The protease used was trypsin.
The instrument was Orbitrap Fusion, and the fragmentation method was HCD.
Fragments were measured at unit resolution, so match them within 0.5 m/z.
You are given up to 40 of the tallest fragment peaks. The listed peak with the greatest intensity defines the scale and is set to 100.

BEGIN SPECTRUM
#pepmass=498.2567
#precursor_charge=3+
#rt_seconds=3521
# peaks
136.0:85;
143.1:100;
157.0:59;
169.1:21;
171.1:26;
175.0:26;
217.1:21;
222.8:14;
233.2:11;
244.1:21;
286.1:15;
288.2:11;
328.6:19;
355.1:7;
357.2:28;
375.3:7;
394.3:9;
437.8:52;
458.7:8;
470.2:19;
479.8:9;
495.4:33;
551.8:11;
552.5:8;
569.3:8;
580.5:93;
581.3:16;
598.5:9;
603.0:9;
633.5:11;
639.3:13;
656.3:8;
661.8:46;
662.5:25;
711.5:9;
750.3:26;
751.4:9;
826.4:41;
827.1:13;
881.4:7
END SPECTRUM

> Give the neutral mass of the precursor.
By the relation M = (m/z − 1.00728) × 3, M is 1491.748 Da.

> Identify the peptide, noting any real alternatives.
1. GLYGIDSMPDLRR - almost certain

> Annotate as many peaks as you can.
[(136.0, "immonium Y"), (143.1, "a2"), (157.0, "y1-H2O"), (171.1, "b2"), (175.0, "y1"), (222.8, "y3++"), (394.3, "y6++"), (437.8, "y7++"), (458.7, "b9-H2O++"), (495.4, "y8++"), (551.8, "y9++"), (580.5, "y10++"), (639.3, "y5-NH3"), (656.3, "y5"), (661.8, "y11++")]

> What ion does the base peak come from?
m/z 143.1 represents a2, namely the first 2 residues (GL), charge 1+, minus CO.

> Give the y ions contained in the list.
y1, y3, y5, y6, y7, y8, y9, y10 and y11.

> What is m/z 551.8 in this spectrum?
m/z: 551.8 | Ion: y9++ | Description: the last 9 residues (IDSMPDLRR), charge 2+